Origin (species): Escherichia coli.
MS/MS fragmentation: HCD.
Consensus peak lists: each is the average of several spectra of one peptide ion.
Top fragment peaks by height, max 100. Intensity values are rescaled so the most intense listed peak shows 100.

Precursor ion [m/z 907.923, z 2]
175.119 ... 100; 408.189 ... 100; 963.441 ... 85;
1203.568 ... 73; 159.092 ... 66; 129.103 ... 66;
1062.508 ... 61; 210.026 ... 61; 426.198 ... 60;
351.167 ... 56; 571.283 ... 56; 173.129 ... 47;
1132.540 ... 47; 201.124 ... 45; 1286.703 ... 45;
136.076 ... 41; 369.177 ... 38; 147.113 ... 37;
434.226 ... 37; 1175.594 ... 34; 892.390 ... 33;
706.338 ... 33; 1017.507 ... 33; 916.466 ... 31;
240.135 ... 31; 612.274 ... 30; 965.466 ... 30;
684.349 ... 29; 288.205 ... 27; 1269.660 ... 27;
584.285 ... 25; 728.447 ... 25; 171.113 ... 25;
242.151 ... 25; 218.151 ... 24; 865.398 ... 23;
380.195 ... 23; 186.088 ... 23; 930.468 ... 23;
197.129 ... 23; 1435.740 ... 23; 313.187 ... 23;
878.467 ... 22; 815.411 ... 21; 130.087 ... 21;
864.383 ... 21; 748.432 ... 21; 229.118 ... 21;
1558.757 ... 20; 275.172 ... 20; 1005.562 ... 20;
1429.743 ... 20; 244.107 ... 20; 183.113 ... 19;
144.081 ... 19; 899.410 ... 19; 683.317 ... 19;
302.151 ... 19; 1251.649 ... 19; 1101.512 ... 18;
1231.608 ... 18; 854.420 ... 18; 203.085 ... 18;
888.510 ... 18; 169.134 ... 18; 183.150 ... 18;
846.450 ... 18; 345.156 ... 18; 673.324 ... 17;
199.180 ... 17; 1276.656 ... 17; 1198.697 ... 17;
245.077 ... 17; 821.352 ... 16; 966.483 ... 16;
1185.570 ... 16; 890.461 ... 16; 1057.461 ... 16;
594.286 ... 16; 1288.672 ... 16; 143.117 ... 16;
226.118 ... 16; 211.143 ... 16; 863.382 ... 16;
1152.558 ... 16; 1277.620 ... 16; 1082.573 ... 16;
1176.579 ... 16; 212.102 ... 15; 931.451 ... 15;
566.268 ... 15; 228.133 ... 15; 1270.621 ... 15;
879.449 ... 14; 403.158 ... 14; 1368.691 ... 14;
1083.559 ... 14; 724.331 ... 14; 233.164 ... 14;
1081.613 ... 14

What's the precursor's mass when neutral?
1813.831 Da. Working: subtract the proton mass 1.00728 from the m/z, then multiply by 2.

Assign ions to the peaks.
  129.103 y1-H2O
  130.087 y1-NH3
  147.113 y1
  159.092 imm W
  201.124 y2-NH3
  218.151 y2
  240.135 a3
  345.156 int(TGW)
  351.167 b4-H2O
  369.177 b4
  408.189 b5-H2O
  426.198 b5
  434.226 y4
  571.283 y5
  584.285 a6
  612.274 b6
  683.317 b7
  815.411 y7
  916.466 y8
  1017.507 y9
  1132.540 y10
  1185.570 y11-H2O
  1203.568 y11

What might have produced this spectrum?
E(-18.01)GVTGWADTTMLHSEAK, 0.99

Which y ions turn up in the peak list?
y1, y2, y4, y5, y7, y8, y9, y10 and y11.